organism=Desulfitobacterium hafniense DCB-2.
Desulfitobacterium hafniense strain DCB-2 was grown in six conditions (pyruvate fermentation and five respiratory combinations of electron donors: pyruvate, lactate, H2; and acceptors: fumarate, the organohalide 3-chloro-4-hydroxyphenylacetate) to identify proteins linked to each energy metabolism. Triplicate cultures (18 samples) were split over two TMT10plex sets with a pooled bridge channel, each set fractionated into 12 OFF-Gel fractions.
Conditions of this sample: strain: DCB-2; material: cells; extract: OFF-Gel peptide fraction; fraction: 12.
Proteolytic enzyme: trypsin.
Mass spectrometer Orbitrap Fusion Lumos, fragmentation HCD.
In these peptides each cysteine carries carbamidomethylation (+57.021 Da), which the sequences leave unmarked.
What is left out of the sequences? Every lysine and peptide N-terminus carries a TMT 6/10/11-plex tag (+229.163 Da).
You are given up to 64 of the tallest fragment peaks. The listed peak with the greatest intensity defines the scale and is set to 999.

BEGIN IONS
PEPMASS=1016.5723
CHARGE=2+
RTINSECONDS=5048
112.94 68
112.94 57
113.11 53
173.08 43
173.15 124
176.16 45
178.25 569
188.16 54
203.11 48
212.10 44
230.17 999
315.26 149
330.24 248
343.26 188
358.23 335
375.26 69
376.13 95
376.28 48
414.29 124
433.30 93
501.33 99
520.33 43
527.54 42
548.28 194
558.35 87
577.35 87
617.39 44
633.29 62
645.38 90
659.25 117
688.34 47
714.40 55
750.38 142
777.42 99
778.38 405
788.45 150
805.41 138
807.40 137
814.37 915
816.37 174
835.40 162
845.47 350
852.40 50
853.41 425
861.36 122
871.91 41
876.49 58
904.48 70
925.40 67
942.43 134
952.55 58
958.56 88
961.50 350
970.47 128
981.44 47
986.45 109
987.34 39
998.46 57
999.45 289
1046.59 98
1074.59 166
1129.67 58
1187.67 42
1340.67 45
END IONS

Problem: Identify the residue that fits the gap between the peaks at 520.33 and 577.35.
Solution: With a residue mass of 57.02, glycine (G) matches the gap of 57.02.

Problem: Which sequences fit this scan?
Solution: IASGSCVGIIGPNGSGK
Posterior probability: 0.99

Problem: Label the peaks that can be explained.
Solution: whole tag = 230.17 | a1 = 315.26 | b1 = 343.26 | y1 = 376.28 | b2 = 414.29 | y2 = 433.30 | b3 = 501.33 | y3 = 520.33 | b4 = 558.35 | y4 = 577.35 | a5 = 617.39 | b5 = 645.38 | a6 = 777.42 | y6 = 788.45 | b6 = 805.41 | y7 = 845.47 | a7 = 876.49 | b7 = 904.48 | y8 = 958.56 | b8 = 961.50 | a9 = 1046.59 | b9 = 1074.59 | b10 = 1187.67

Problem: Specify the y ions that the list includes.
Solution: y1, y2, y3, y4, y6, y7 and y8.

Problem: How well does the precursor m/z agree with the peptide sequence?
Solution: Theory gives m/z 1016.5667; the error is then +5.5 ppm.

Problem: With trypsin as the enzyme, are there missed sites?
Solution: No, none.